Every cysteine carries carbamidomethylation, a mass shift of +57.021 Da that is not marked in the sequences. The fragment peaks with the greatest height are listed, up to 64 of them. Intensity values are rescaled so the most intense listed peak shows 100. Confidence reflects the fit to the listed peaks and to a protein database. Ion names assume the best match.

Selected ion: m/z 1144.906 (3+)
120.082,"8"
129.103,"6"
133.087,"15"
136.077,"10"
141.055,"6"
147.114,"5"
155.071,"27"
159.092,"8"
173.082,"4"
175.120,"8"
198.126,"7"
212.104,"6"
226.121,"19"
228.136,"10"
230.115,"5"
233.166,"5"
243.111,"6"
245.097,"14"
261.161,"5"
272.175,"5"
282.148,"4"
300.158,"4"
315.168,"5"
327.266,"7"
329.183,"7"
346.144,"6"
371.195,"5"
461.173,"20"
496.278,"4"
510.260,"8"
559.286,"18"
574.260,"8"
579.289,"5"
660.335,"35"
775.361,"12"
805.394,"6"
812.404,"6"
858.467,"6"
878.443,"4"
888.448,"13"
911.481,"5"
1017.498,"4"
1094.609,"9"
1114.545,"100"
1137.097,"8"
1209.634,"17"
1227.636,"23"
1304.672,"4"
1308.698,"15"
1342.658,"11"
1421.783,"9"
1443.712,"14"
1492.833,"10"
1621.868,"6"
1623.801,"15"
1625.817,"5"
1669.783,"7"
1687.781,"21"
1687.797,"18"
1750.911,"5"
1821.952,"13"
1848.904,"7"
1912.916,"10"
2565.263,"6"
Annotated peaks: 120.08: F immonium; 136.08: Y immonium; 175.12: y1; 198.13: PQ-CO internal; 226.12: PQ internal; 228.14: QV internal; 233.17: a2; 243.11: QN internal; 245.10: PM[+15.9949] internal; 261.16: b2; 315.17: SQV internal; 329.18: LSQ internal; 346.14: PM[+15.9949]T internal; 461.17: PM[+15.9949]TD internal; 559.29: y5; 574.26: PM[+15.9949]TDL internal; 660.34: y6; 775.36: y7; 888.45: y8; 1017.50: y9; 1114.55: y10; 1209.63: y11-H2O; 1227.64: y11; 1342.66: y12; 1443.71: y13; 1623.80: y15-CH4SO; 1669.78: y15-H2O; 1687.78: y15; 1848.90: y17-CH4SO; 1912.92: y17
Peptide: FLSQVLGVQNYASIPQPM[+15.9949]TDLPELDTPESAR (good)
Modified residues: oxidation on M18 | Cleavages seen: 13 of 30 | Protein: Protein transport protein Sec24A (SEC24A, O95486) | Location: 1004-1034 | Neutral mass: 3431.696 Da | Peptide ends: one end was not made by the enzyme

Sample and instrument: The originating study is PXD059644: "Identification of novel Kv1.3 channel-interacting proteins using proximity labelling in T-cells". In terms of species, the sample is from Homo sapiens. Conditions of this sample: strain: Jurkat clone E6-1; material: cells; medium: RPMI-1640 with 10% FBS. Protein digestion was performed with trypsin. Mass spectrometer: Q Exactive. Peaks come from MaxQuant's processed lists, in which most multiply charged fragments are given as 1+.